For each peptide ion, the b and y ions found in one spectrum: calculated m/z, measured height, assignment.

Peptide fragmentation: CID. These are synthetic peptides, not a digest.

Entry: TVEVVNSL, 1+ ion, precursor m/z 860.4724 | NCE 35
330.166 16% b3
333.177 5% y3
429.234 64% b4
432.245 40% y4
528.303 96% b5
531.314 45% y5
642.346 55% b6
729.378 100% b7

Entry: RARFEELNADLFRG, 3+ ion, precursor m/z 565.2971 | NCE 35
192.627 2% b3++
330.682 10% b5++
379.209 4% y3
395.204 14% b6++
451.746 4% b7++
492.293 43% y4
508.767 5% b8++
517.767 2% y9++
531.315 5% b4
544.286 7% b9++
601.799 100% b10++
607.320 9% y5
658.341 18% b11++
660.358 1% b5
678.357 9% y6
731.875 12% b12++
733.873 1% y12++
769.392 4% y13++
789.400 3% b6
792.400 9% y7
809.926 3% b13++
905.484 6% y8
1034.526 3% y9

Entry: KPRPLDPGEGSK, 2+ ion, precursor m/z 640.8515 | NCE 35
291.166 2% y3
382.256 1% b3
528.278 2% y10++
567.799 1% b11++
574.283 94% y6
576.804 6% y11++
689.310 2% y7
707.420 100% b6
899.447 2% y9
990.537 3% b9

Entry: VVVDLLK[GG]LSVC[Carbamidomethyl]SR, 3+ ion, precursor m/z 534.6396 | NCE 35
199.144 6% b2
361.187 2% y6++
422.182 5% y3
441.276 2% b7++
482.256 6% y7++
497.818 1% b8++
521.250 5% y4
526.324 2% b5
595.340 2% y9++
608.282 8% y5
639.408 5% b6
652.853 6% y10++
702.387 100% y11++
721.366 4% y6
751.922 5% y12++
881.545 1% b7

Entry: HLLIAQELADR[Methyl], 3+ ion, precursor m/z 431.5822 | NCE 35
182.621 2% b3++
189.135 10% y1
244.645 13% y4++
274.681 9% b5++
304.162 20% y2
309.166 6% y5++
338.711 38% b6++
364.234 13% b3
373.196 13% y6++
375.199 100% y3
403.232 81% b7++
408.714 4% y7++
459.774 82% b8++
465.256 4% y8++
477.318 19% b4
488.283 41% y4
495.293 23% b9++
521.798 2% y9++
548.355 24% b5
552.806 3% b10++
617.325 31% y5
676.414 13% b6
745.384 2% y6
805.457 28% b7

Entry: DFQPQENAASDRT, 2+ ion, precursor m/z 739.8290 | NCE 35
263.103 5% b2
276.167 10% y2
391.161 15% b3
478.226 18% y4
549.263 7% y5
608.781 25% y11++
616.273 1% b5
620.300 4% y6
680.300 33% b12++
682.315 2% y12++
734.343 2% y7
859.358 2% b7
863.385 4% y8
930.395 4% b8
991.444 1% y9
1001.432 58% b9
1088.464 100% b10
1203.491 3% b11
1216.555 1% y11

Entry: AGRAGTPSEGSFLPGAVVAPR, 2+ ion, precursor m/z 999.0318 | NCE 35
285.167 2% b3
343.209 4% y3
356.204 2% b4
413.226 2% b5
442.277 8% y4
486.231 3% b11++
514.273 6% b6
541.346 8% y5
557.324 1% y11++
559.765 2% b12++
585.835 2% y12++
611.326 2% b7
612.383 4% y6
616.307 2% b13++
650.356 2% y13++
664.833 2% b14++
669.404 4% y7
693.344 2% b15++
693.872 3% y14++
698.358 6% b8
728.863 5% b16++
742.399 2% y15++
766.457 83% y8
778.397 7% b17++
792.923 3% y16++
821.433 2% y17++
827.401 64% b9
863.450 2% b19++
879.541 23% y9
884.422 4% b10
935.003 6% y19++
963.513 3% y20++
971.454 7% b11
1026.609 12% y10
1113.641 8% y11
1118.522 11% b12
1170.663 100% y12
1231.607 48% b13
1299.706 8% y13
1328.659 2% b14
1385.681 2% b15
1386.738 8% y14
1456.718 6% b16
1483.790 51% y15
1555.786 12% b17
1584.838 4% y16
1641.859 7% y17
1654.855 14% b18
1712.897 10% y18
1725.892 18% b19
1822.945 3% b20

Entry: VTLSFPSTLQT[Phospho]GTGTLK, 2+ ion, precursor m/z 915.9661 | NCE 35
401.239 3% b4
418.266 5% y4
499.750 2% y9++
519.314 2% y5
548.308 7% b5
576.335 5% y6
593.789 5% y11++
642.316 20% y12++
645.361 3% b6
715.850 10% y13++
732.393 2% b7
757.349 5% y7
759.366 10% y14++
815.908 10% y15++
833.440 4% b8
866.432 36% y16++
885.408 12% y8
998.492 8% y9
1074.583 3% b10
1099.539 7% y10
1186.572 12% y11
1255.597 1% b11
1283.624 100% y12
1312.618 1% b12
1413.666 2% b13
1430.693 6% y13
1517.725 5% y14
1571.735 1% b15

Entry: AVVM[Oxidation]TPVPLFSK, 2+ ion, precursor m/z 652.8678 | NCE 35
234.145 9% y2
270.181 6% b3
381.213 11% y3
417.217 11% b4
518.264 31% b5
567.815 100% y10++
591.350 62% y5
617.349 2% y11++
690.419 2% y6
714.385 21% b7
787.471 75% y7
888.519 39% y8
924.522 7% b9
1035.554 24% y9
1071.591 16% b10
1134.623 6% y10
1158.623 2% b11

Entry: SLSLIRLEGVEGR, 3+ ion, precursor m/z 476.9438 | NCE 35
175.119 5% y1
201.123 12% b2
232.140 1% y2
288.155 3% b3
335.716 1% b6++
361.183 2% y3
401.239 1% b4
456.779 6% b8++
458.254 7% y8++
514.324 9% b5
517.273 5% y5
534.824 2% b10++
571.338 8% y10++
614.854 100% y11++

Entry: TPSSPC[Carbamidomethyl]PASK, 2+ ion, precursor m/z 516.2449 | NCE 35
199.108 30% b2
234.145 5% y2
286.140 4% b3
330.163 53% y6++
373.172 22% b4
402.235 26% y4
417.195 4% y8++
465.721 90% y9++
470.225 2% b5
562.265 6% y5
630.255 9% b6
659.318 100% y6
746.350 30% y7
798.345 6% b8
833.382 67% y8
885.377 3% b9
930.435 2% y9

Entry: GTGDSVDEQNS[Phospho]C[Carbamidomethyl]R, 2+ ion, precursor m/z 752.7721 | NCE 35
216.098 2% b3
331.125 22% b4
335.150 23% y2
418.157 7% b5
437.150 2% y6++
502.148 24% y3
517.225 17% b6
544.197 2% y8++
587.713 7% y9++
616.191 44% y4
632.252 38% b7
645.227 8% y10++
673.738 49% y11++
724.261 13% y12++
744.249 67% y5
761.295 7% b8
873.292 32% y6
889.353 27% b9
988.319 100% y7
1003.396 9% b10
1087.387 21% y8
1170.395 3% b11
1174.419 29% y9
1289.446 1% y10
1330.425 2% b12
1346.468 4% y11

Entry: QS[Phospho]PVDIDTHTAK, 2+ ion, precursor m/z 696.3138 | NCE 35
218.150 2% y2
296.064 3% b2
319.198 5% y3
393.117 3% b3
450.725 2% y8++
456.257 5% y4
492.185 24% b4
500.259 2% y9++
537.219 1% b9++
548.785 100% y10++
557.304 27% y5
587.742 2% b10++
607.212 8% b5
623.261 16% b11++
632.284 11% y11++
672.331 63% y6
720.296 3% b6
785.415 37% y7
835.323 5% b7
900.442 28% y8
1096.563 11% y10
1245.515 5% b11
1263.562 1% y11